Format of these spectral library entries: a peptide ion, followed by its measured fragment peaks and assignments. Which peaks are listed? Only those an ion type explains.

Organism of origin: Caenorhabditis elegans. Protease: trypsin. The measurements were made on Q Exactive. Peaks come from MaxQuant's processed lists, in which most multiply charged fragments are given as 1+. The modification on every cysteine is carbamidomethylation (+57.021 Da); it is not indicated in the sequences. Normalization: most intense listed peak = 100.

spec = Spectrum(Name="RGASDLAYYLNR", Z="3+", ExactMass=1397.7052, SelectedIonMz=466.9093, mz_values=[175.1187,289.1608,385.2195,402.2451,487.2238,565.3078,600.3073,643.3517,671.3425,728.3679], intensity_values=[23.6,12.2,4.8,54.7,91.8,100.0,51.8,20.3,54.7,67.9], ion=["y(1)","y(2)","y(3)-17","y(3)","b(5)","y(4)","b(6)","a(7)","b(7)","y(5)"])
Confidence: 0.99

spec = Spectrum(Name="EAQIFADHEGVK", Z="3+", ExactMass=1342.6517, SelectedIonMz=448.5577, mz_values=[147.1125,173.0918,183.0760,246.1815,303.2042,311.1348,342.6695,569.3036,684.3292,755.3683,902.4333], intensity_values=[55.4,13.3,33.4,8.7,8.5,63.3,9.3,8.9,22.7,63.4,100.0], ion=["y(1)","a(2)","b(2)-18","y(2)","y(3)","b(3)-18","y(6)(2+)","y(5)","y(6)","y(7)","y(8)"])
Confidence: 0.99

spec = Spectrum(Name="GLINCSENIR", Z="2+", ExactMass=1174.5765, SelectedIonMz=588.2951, mz_values=[143.1176,171.1118,175.1185,228.1347,618.3204,778.3530,892.3953,1005.4766], intensity_values=[40.2,14.0,22.8,16.2,27.9,44.1,100.0,36.8], ion=["a(2)","b(2)","y(1)","IN internal","y(5)","y(6)","y(7)","y(8)"])
Confidence: 0.99